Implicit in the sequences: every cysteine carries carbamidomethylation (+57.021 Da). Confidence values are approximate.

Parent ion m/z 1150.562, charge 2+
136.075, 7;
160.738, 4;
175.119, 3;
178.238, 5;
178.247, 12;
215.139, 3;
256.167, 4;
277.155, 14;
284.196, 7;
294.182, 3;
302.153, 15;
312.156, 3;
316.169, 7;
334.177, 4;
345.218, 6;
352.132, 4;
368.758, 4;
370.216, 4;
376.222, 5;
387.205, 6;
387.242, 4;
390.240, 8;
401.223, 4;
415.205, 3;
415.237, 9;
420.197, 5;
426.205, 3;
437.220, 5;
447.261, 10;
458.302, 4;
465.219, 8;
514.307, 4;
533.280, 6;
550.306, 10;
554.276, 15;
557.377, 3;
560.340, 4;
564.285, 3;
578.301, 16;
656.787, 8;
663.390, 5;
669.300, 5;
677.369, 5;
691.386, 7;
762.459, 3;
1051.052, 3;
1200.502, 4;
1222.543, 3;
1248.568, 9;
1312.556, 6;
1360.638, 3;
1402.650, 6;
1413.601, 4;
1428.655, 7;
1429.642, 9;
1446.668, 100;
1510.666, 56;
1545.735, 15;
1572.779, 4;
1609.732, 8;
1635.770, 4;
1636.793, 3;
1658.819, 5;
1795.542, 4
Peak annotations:
y1 +R	175.119
y4 +MTF	554.276
y5 +D	669.300
y11	1312.556
y11(2+)	656.787
y12 +T	1413.601
y13 +P	1510.666
y14 +V	1609.732
b3 +MGI	302.153
b4 +L	415.237
b5 +Y	578.301
b6 +L	691.386
y11-CH4SO	1248.568
y13-CH4SO	1446.668
y14-CH4SO	1545.735
y15-CH4SO	1658.819
a4	387.242
a5	550.306
a6	663.390
internal GIL	284.196
internal YLV	376.222
internal ILY	390.240
internal GILY	447.261
imm Y	136.075
Best candidate: MGILYLVPTPVGNM[Oxidation]EDMTFR
How sure: very high, 99%
Other contenders: -
Mods: oxidation on M14
Elemental formula: C102H162N24O30S3
Theoretical neutral mass: 2299.1051 Da
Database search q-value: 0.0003
Protein: Ribosomal RNA small subunit methyltransferase I (rsmI, A0AAD1BHR2)
Residues: 3-22
Organism: Prevotella intermedia
Order taken from the database: M1-I3, P10-E15, M17-F19

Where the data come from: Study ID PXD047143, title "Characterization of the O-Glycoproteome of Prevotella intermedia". Organism of origin: Prevotella intermedia ATCC 25611 = DSM 20706. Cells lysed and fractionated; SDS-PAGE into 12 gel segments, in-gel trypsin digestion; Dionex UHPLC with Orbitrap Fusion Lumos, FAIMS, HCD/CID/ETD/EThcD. Conditions of this sample: strain: ATCC 25611. The peptides come from proteins digested with trypsin. Recorded with HCD fragmentation (instrument: Orbitrap Fusion Lumos).